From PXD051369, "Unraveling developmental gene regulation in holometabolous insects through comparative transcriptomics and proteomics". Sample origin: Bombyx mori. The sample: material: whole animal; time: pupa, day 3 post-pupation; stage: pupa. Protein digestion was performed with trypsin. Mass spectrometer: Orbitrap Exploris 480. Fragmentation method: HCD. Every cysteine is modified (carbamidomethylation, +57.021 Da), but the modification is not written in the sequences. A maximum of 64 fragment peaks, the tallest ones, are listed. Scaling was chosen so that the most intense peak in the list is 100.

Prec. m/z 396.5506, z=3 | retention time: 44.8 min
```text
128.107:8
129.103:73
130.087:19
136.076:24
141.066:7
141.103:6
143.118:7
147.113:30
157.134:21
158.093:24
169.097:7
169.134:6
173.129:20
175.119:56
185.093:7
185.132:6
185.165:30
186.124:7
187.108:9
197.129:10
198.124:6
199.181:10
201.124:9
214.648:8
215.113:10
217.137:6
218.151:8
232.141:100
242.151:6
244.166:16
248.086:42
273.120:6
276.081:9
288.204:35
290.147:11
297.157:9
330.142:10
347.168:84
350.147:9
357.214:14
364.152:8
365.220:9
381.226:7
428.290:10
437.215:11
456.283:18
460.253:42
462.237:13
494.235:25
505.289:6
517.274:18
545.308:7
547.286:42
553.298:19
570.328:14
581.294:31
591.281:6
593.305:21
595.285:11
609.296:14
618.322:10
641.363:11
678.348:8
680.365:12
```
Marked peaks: y1 at 175.12, y2 at 232.14, y3 at 347.17, y4 at 460.25, y5 at 547.29, y6 at 618.32, b3 at 357.21, b4 at 456.28, b5 at 570.33, b6 at 641.36, y1-NH3 at 158.09, y2-NH3 at 215.11, y3-NH3 at 330.14, b5-NH3 at 553.30, a4 at 428.29, int. NAS at 273.12
Suggested sequence: KIDVNASIDGR
Estimated confidence: near certain, 99%
Modifications: none; Molecular formula: C49H86N16O18; Protein's organism: Bombyx mori; Precursor neutral mass: 1186.630 Da; Order not fixed by the main ion series: K1-D3
Apparently also in the isolation window: KGEFETGFDR (3+, m/z 395.86): b2 at 186.12, y2 at 290.15, y3 at 437.22, b4 at 462.24, y4 at 494.24, b5 at 591.28, y5 at 595.29